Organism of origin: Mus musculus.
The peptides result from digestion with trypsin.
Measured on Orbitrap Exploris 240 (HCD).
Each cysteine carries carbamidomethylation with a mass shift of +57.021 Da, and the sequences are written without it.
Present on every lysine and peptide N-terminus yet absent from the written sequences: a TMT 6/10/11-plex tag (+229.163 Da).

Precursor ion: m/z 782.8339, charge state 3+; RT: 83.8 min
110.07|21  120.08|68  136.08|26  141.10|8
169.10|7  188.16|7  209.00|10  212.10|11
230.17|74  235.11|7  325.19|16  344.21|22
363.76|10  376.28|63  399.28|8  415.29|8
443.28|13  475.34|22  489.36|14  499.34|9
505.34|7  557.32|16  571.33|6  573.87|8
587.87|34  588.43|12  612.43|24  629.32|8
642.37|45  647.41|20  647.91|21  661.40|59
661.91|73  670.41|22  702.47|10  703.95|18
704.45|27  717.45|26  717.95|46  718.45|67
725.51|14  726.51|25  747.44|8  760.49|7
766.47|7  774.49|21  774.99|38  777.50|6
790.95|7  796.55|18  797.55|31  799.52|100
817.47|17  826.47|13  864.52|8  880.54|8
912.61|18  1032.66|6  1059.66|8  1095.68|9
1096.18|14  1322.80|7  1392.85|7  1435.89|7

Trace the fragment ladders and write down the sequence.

The precursor m/z of 782.8339 at charge 3+ translates to a neutral mass of 2345.480 Da.

y ladder as read from the C-terminus, with water plus a proton (19.018) as the base:
y1 376.28: +357.26 = K(+229.16)
y2 475.34: +99.06 = V
y3 588.43: +113.09 = L/I
y4 702.47: +114.04 = N
y5 799.52: +97.05 = P
y6 912.61: +113.09 = L/I
Remainder from the last y ion to MH+: 1433.88 = an open gap

Reading from the N-terminal end, the b series starts at a proton (1.007):
b1 344.21: +343.20 = N with the terminal +229.16
b2 443.28: +99.07 = V
b3 557.32: +114.04 = N
b4 670.41: +113.09 = L/I
b5 817.47: +147.06 = F

b 817.47 plus y 912.61 differs from the neutral mass plus two protons by 617.41 = an open gap

Together the steps give NVNLF<617.41>LPNLVK, with each open stretch written as its mass. L = Leu or Ile.

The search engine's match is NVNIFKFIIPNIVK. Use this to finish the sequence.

617.41 = K[+229.1629]FI (calculated 617.410)
The whole peptide comes to 2345.481 Da, against 2345.480 measured.

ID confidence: 99%
Fragment annotation:
376.28  y1 +K
475.34  y2 +V
588.43  y3 +I
702.47  y4 +N
799.52  y5 +P
912.61  y6 +I
344.21  b1 +N
443.28  b2 +V
557.32  b3 +N
670.41  b4 +I
817.47  b5 +F
587.87  b6 2+ +K
661.40  b7 2+ +F
717.95  b8 2+ +I
774.49  b9 2+ +I
415.29  a2
325.19  internal IPN
120.08  imm F
230.17  tag ion
661.91  b7 2+ 13C
718.45  b8 2+ 13C
774.99  b9 2+ 13C